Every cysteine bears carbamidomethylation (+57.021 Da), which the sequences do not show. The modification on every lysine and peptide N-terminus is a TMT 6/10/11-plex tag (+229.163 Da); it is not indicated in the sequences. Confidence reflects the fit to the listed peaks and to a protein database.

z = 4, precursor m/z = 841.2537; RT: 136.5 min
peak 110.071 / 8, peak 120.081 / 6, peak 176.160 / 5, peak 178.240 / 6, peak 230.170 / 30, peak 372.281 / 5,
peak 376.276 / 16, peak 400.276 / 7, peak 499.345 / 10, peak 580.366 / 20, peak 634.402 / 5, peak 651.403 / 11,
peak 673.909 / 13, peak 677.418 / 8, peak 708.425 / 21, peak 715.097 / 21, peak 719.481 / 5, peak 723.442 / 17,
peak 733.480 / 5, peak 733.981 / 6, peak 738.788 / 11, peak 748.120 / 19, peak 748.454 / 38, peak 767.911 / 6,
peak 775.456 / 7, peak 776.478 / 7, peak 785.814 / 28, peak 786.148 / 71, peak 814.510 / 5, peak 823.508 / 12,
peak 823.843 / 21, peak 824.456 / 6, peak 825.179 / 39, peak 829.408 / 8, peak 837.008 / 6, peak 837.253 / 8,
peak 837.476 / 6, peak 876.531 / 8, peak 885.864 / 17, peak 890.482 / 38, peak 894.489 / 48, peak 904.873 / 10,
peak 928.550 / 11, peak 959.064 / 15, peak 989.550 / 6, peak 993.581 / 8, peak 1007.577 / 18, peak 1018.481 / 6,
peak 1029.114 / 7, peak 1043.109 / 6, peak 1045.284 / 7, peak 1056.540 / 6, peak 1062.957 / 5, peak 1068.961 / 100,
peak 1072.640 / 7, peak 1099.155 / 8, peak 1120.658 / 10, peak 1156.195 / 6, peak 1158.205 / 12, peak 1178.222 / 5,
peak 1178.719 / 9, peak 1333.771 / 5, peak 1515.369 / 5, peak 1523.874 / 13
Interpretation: GIVFEDVKVPKENVLIGEGAGFK
Confidence: 99%
Modifications: only the fixed ones; Elemental formula: C145[13C]16H261N31[15N]4O41; Precursor error: +0.7 ppm; Bonds covered: 16 of 22; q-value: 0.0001; From protein: Medium-chain specific acyl-CoA dehydrogenase, mitochondrial (ALDH1A3, A0ABI7Y1A1); Taxon: Felis catus; Precursor neutral mass: 3360.986 Da; Residues whose order the peaks leave open: G1-I2, F4-E5, P10-E12, G17-E18, G21-F22
Ion assignments: b15^3 13C = 786.15; y7 = 894.49; b14^3 13C = 748.45; b6 = 890.48; whole tag = 230.17; b15^3 = 785.81; b13^3 = 715.10; y5 = 708.43; b16^3 13C = 823.84; y3 = 580.37; b14^3 = 748.12; y8 = 1007.58; b9^2 = 723.44; y1 = 376.28; y14^2 = 959.06; b8^2 = 673.91; b16^3 = 823.51; y4 = 651.40; y9 = 1120.66; b3 = 499.35; y16-NH3^2 = 1178.72; b2 = 400.28; b5 = 775.46; b7 = 989.55; imm F = 120.08; a2 = 372.28; b15^2 = 1178.22; y11 = 1333.77

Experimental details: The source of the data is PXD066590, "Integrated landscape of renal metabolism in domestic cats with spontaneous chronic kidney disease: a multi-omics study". Species: Felis catus. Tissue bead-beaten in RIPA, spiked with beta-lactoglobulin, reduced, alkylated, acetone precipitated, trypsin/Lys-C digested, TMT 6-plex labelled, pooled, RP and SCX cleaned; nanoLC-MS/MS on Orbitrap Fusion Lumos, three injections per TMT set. Recorded for this sample: material: kidney medulla. Cleaved with trypsin. The experiment used Orbitrap Fusion Lumos as its mass spectrometer.